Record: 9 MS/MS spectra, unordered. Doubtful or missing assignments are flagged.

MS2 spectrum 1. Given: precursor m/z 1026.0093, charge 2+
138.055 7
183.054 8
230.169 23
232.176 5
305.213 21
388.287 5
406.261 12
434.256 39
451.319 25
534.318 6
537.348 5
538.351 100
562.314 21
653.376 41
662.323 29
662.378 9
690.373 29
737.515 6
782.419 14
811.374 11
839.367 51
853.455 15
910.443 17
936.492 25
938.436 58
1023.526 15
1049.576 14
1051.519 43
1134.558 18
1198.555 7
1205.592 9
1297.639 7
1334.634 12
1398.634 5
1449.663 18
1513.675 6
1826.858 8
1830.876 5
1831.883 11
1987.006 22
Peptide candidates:
#1 [+304.2071]-EQQC[+45.9877]VIM[+15.9949]AEN[+0.9840]SK[+304.2071] (probable)
Identified fragments: 538.35 [y2], 938.44 [b5], 839.37 [b4], 1051.52 [b6], 653.38 [y3], 434.26 [b1], 690.37 [b3], 936.49 [y6-CH4SO], 451.32 [y1], 562.31 [b2], 305.21 [tag ion], 1449.66 [b10-CH4SO], 1134.56 [b7-CH4SO], 910.44 [a5], 1023.53 [a6], 853.46 [y5], 782.42 [y4], 1049.58 [y7-CH4SO], 1334.63 [b9-CH4SO], 406.26 [a1], 811.37 [a4], 1205.59 [b8-CH4SO], 662.38 [a3], 1198.56 [b7], 1297.64 [y9-CH4SO], 534.32 [a2], 1513.68 [b10], 1398.63 [b9]

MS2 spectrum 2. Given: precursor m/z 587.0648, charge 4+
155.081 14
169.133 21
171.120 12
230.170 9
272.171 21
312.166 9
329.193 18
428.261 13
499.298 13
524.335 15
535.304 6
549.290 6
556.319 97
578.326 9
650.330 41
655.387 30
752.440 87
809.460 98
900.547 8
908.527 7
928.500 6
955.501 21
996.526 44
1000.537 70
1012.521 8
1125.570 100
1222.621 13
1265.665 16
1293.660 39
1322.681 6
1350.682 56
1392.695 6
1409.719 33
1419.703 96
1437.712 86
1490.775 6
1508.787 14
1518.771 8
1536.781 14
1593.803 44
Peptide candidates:
#1 (tmtpro)-HGNRGEP(ox)GPAGSVGPVGAVGPR (favoured)
Identified fragments: 1125.57 [b8], 809.46 [y9], 556.32 [y6], 1419.70 [b12-H2O], 752.44 [y8], 1437.71 [b12], 1350.68 [b11], 1593.80 [b14], 1293.66 [b10], 1409.72 [a12], 655.39 [y7], 272.17 [y2], 955.50 [b6], 329.19 [y3], 1265.67 [a10], 1508.79 [a13], 155.08 [int(GP)], 1536.78 [b13], 428.26 [y4], 1222.62 [b9], 499.30 [b2], 312.17 [y3-NH3], 1518.77 [b13-H2O], 908.53 [y10], 1322.68 [a11]

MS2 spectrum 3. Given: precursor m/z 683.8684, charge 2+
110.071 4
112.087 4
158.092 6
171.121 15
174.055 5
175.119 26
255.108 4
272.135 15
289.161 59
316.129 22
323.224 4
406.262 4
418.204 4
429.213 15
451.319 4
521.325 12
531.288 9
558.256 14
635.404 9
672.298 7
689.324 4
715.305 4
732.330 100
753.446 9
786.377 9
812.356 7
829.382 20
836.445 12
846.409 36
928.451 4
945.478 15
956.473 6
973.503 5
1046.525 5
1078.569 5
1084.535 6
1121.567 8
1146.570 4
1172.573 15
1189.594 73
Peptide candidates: no confident match

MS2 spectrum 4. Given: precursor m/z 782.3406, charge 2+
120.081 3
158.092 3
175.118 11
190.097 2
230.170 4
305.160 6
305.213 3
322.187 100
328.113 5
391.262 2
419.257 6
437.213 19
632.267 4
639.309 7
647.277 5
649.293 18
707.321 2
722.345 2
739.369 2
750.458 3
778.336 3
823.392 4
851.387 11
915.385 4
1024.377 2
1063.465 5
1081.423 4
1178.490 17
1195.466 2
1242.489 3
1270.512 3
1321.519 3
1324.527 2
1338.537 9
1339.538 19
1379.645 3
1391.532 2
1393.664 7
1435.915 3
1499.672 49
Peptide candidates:
#1 (tmtpro)-NGM(diox)M(ox)EPDDFR (probable)
Identified fragments: 322.19 [y2], 437.21 [y3], 649.29 [y5], 1178.49 [b8-CH4SO], 175.12 [y1], 851.39 [b5-CH4SO], 639.31 [b3], 305.16 [y2-NH3], 419.26 [b1], 328.11 [int(PDD)], 1063.47 [b7-CH4SO], 632.27 [y5-NH3], 915.39 [b5], 1081.42 [y9-CH4SO], 778.34 [y6], 305.21 [tag ion], 1242.49 [b8], 120.08 [imm F], 158.09 [y1-NH3], 391.26 [a1], 722.35 [b4-CH4SO]

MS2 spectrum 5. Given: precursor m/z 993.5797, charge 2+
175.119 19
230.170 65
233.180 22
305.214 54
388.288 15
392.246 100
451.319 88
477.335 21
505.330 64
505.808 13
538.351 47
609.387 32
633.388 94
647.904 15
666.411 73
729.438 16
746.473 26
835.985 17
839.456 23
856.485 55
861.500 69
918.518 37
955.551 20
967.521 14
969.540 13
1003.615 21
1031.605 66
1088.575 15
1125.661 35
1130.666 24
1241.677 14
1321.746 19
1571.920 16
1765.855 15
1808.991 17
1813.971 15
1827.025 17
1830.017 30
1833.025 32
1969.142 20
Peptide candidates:
#1 (tmtpro)-SIQLDGLVW(kyn)GASK(tmtpro) (probable)
Identified fragments: 392.25 [b1], 633.39 [b3], 451.32 [y1], 666.41 [y4], 861.50 [b5], 1031.61 [b7], 505.33 [b2], 856.49 [y5], 305.21 [tag ion], 538.35 [y2], 918.52 [b6], 1125.66 [y8], 609.39 [y3], 746.47 [b4], 1130.67 [b8], 839.46 [y5-NH3], 477.34 [a2], 1003.62 [a7], 955.55 [y6], 729.44 [b4-NH3]

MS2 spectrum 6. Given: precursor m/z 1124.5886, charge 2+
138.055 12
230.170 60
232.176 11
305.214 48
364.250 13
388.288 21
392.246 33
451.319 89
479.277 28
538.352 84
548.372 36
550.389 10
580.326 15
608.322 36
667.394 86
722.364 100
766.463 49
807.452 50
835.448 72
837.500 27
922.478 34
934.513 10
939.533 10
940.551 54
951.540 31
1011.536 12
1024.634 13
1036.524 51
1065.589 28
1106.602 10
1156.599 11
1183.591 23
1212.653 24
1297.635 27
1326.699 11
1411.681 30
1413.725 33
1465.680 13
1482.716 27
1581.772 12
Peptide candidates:
#1 (tmtpro)-SSENISNFNNAVESK(tmtpro) (secure)
Identified fragments: 722.36 [b4], 451.32 [y1], 667.39 [y3], 538.35 [y2], 835.45 [b5], 1036.52 [b7], 807.45 [a5], 766.46 [y4], 305.21 [tag ion], 608.32 [b3], 922.48 [b6], 392.25 [b1], 1413.73 [y10], 951.54 [y6], 1411.68 [b10], 1065.59 [y7], 479.28 [b2], 1482.72 [b11], 1297.64 [b9], 837.50 [y5], 1212.65 [y8], 1183.59 [b8], 580.33 [a3], 364.25 [a1], 1465.68 [b11-NH3], 1581.77 [b12], 1326.70 [y9], 934.51 [y6-NH3]

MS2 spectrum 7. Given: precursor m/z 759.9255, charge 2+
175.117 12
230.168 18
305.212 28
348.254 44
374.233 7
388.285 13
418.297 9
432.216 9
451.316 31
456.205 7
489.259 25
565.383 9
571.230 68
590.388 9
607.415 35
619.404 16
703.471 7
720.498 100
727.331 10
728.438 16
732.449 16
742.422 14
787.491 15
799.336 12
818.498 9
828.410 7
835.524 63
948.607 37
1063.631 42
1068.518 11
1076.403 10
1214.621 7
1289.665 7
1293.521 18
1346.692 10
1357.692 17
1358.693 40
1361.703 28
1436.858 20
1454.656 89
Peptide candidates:
#1 [+304.2071]-C[+47.9847]DIDIRK[+304.2071] (uncertain)
Identified fragments: 720.50 [y3], 571.23 [b2], 835.52 [y4], 1063.63 [y6], 948.61 [y5], 607.42 [y2], 451.32 [y1], 305.21 [tag ion], 799.34 [b4], 1068.52 [b6], 818.50 [y4-NH3], 590.39 [y2-NH3], 703.47 [y3-NH3], 456.21 [b1]

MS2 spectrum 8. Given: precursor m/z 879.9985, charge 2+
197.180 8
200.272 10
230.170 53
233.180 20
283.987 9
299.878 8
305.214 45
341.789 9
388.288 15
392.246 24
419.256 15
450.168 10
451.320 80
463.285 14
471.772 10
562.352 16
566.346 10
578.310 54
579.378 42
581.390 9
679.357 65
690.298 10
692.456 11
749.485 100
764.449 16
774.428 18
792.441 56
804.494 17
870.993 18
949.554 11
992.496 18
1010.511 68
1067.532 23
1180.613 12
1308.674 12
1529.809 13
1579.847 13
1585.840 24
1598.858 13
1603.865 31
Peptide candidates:
#1 (tmtpro)-SADTLW(diox)GIQK(tmtpro) (probable)
Identified fragments: 749.49 [y4], 451.32 [y1], 1010.51 [b6], 679.36 [b4], 792.44 [b5], 578.31 [b3], 305.21 [tag ion], 579.38 [y2], 392.25 [b1], 1067.53 [b7], 774.43 [b5-H2O], 870.99 [prec-H2O(2+)], 992.50 [b6-H2O], 562.35 [y2-NH3], 764.45 [a5], 463.29 [b2], 1308.67 [b9], 1180.61 [b8], 692.46 [y3]

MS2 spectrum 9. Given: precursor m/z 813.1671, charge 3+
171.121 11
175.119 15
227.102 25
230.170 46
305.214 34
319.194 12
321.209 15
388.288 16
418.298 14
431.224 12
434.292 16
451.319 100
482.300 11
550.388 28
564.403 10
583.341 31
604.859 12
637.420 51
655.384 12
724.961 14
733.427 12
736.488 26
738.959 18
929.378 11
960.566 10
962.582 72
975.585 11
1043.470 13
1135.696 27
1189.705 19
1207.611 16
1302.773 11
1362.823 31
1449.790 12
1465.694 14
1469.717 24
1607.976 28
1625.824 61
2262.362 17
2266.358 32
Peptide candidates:
#1 (tmtpro)-LK(tmtpro)GP(ox)DINLPEVSVK(tmtpro) (favoured)
Identified fragments: 451.32 [y1], 962.58 [y6], 637.42 [y3], 305.21 [tag ion], 1362.82 [b7], 550.39 [y2], 1135.70 [b5], 736.49 [y4], 227.10 [int(PE)], 1189.71 [y8], 434.29 [y1-NH3], 418.30 [b1]

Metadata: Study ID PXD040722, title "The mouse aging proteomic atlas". Organism: Mus musculus. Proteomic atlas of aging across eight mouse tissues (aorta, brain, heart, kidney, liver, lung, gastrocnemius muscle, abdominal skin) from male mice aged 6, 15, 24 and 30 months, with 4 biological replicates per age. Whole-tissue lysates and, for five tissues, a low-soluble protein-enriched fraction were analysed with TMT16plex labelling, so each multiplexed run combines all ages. Proteins were cut into peptides with trypsin. The mass spectrometer was Orbitrap Fusion Lumos.